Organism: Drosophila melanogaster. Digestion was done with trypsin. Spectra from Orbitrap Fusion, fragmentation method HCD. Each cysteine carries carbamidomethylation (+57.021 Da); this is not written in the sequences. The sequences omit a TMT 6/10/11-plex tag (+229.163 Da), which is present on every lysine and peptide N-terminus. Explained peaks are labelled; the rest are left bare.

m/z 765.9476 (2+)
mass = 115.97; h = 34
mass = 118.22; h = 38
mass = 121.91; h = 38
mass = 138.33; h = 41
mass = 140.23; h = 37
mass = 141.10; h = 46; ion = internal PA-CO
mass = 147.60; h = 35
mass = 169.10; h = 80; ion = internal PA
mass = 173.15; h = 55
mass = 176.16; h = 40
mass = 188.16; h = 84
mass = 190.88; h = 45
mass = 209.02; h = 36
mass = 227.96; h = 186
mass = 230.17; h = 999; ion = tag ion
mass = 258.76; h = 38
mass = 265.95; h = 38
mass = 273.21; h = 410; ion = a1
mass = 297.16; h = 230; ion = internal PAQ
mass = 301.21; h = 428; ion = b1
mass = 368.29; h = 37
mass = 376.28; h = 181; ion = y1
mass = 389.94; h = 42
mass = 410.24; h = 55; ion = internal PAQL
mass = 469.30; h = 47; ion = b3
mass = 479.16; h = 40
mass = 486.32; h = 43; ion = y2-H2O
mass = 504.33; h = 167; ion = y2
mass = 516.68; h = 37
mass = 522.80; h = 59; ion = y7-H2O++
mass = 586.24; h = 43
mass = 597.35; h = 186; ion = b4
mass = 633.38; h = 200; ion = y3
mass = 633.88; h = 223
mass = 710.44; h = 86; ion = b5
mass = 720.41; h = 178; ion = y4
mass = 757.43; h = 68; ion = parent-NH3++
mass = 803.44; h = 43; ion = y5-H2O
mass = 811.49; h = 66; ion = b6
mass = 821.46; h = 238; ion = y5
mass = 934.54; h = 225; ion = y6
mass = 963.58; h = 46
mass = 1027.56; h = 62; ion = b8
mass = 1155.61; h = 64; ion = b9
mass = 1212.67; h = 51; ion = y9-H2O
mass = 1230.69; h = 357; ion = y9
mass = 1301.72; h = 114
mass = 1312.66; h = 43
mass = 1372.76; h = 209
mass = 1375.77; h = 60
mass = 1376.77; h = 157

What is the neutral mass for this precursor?
1529.881 Da, the result of (m/z minus 1.00728) times 2.

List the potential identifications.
{"APAQLTSEQK": "99%"}

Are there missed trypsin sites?
It has none.

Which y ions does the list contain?
y1, y2, y3, y4, y5, y6 and y9.